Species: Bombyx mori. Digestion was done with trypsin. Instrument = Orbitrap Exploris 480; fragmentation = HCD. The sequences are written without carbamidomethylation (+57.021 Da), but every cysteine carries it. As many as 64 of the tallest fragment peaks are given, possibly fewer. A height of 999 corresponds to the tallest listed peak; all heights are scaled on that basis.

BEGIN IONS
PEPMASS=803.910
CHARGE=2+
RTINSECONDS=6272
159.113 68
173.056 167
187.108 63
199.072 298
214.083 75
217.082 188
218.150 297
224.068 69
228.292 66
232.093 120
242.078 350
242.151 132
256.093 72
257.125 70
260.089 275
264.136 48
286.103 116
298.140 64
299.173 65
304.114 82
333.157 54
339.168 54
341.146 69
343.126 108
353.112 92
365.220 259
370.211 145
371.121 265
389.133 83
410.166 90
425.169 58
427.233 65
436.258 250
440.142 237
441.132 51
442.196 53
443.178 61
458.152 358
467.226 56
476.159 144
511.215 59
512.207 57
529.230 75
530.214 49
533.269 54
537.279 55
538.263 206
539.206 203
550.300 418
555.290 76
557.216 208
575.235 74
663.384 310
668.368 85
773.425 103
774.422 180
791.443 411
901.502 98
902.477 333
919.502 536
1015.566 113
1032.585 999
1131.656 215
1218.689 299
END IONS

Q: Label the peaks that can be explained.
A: 218.150 = y2, 365.220 = y3, 436.258 = y4, 550.300 = y5, 663.384 = y6, 791.443 = y7, 919.502 = y8, 1032.585 = y9, 1131.656 = y10, 1218.689 = y11, 173.056 = b2, 260.089 = b3, 389.133 = b4, 476.159 = b5, 575.235 = b6, 533.269 = y5-NH3, 774.422 = y7-NH3, 902.477 = y8-NH3, 1015.566 = y9-NH3, 242.078 = b3-H2O, 371.121 = b4-H2O, 458.152 = b5-H2O, 557.216 = b6-H2O, 232.093 = a3, 159.113 = int. SV-CO, 187.108 = int. SV, 199.072 = int. SE-H2O, 217.082 = int. SE, 242.151 = int. LQ, 257.125 = int. QQ, 286.103 = int. SES-H2O, 299.173 = int. LNA, 304.114 = int. SES, 333.157 = int. NAF, 370.211 = int. LQQ, 427.233 = int. QLNA

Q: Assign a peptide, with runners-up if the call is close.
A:
- DGSESVLQQLNAFAK, secure, 99%

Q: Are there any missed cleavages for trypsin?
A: Zero missed sites.

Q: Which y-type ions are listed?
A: y2, y3, y4, y5, y6, y7, y8, y9, y10 and y11.

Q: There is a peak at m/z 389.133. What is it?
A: What appears at m/z 389.133 is b4, namely the first 4 residues (DGSE), charge 1+.

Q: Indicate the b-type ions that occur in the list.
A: b2, b3, b4, b5 and b6.